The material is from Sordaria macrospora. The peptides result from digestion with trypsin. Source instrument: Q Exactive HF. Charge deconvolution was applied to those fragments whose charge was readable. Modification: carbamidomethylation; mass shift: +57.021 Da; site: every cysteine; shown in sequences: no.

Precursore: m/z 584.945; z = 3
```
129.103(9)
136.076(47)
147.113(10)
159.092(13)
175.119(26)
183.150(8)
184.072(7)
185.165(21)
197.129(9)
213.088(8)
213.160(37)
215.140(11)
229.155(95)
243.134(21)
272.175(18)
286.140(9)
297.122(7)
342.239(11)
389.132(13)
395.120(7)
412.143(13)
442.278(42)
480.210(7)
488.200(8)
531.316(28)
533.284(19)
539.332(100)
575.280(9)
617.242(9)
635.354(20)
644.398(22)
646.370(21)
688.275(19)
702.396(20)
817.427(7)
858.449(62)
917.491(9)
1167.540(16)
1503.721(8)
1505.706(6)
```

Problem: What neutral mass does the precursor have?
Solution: The expression (m/z − 1.00728) × 3 evaluates to 1751.813 Da.

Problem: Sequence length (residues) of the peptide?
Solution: It contains 15 residues.

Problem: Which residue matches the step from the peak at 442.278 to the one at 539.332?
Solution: The peaks are 97.054 apart, matching proline (P) with residue mass 97.053.

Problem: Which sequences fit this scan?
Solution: PMCVEAFTDYPPLGR
Certainty: confident
Competing matches: none

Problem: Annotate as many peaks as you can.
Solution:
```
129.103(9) ?
136.076(47) immonium Y
147.113(10) ?
159.092(13) ?
175.119(26) y1
183.150(8) ?
184.072(7) ?
185.165(21) ?
197.129(9) ?
213.088(8) ?
213.160(37) ?
215.140(11) ?
229.155(95) ?
243.134(21) ?
272.175(18) ?
286.140(9) ?
297.122(7) ?
342.239(11) ?
389.132(13) b3
395.120(7) ?
412.143(13) ?
442.278(42) y4
480.210(7) ?
488.200(8) b4
531.316(28) ?
533.284(19) ?
539.332(100) y5
575.280(9) ?
617.242(9) b5
635.354(20) ?
644.398(22) ?
646.370(21) ?
688.275(19) b6
702.396(20) y6
817.427(7) y7
858.449(62) ?
917.491(9) ?
1167.540(16) ?
1503.721(8) ?
1505.706(6) ?
```

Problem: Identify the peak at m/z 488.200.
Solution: m/z 488.200: b4, the first 4 residues (PMCV), charge 1+.

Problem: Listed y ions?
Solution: y1, y4, y5, y6 and y7.

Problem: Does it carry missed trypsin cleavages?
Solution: Missed cleavages: none.

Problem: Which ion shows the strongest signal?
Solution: At m/z 539.332: y5, corresponding to the last 5 residues (PPLGR), charge 1+.